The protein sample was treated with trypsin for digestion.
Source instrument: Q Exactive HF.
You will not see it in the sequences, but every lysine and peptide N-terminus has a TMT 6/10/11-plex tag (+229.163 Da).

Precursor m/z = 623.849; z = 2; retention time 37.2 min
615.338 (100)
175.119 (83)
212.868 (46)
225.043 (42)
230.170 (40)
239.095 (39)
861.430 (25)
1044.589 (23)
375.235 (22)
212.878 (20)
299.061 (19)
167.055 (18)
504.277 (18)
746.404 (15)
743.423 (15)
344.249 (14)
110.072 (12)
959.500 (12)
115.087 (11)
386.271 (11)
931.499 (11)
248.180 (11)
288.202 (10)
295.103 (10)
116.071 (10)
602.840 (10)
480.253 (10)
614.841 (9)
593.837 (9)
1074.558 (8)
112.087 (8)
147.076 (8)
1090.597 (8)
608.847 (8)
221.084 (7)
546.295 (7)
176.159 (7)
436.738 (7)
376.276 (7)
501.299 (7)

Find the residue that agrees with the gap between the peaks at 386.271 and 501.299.
The gap is 115.028, which matches aspartate (D), residue mass 115.027.

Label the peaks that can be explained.
| m/z | ion |
|---|---|
| 175.119 | y1 +R |
| 288.202 | y2 +I |
| 375.235 | y3 +S |
| 504.277 | y4 +E |
| 746.404 | y6 +LE |
| 861.430 | y7 +D |
| 386.271 | b1 +R |
| 501.299 | b2 +D |
| 743.423 | b4 +LE |
| 436.738 | b5++ +E |
| 959.500 | b6 +S |
| 480.253 | b6++ |
| 931.499 | a6 |
| 614.841 | precursor-H2O++ |
| 615.338 | precursor-NH3++ |
| 112.087 | Imm-R-NH3 |
| 230.170 | intact tag |

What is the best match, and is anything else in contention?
{"RDLEESIR": "confident, 99%"}

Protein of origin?
Nebulin (NEB, F6U1P4), residues 7188 to 7195.

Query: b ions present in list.
b1, b2, b4, b5 and b6.

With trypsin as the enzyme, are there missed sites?
1 altogether: after R1.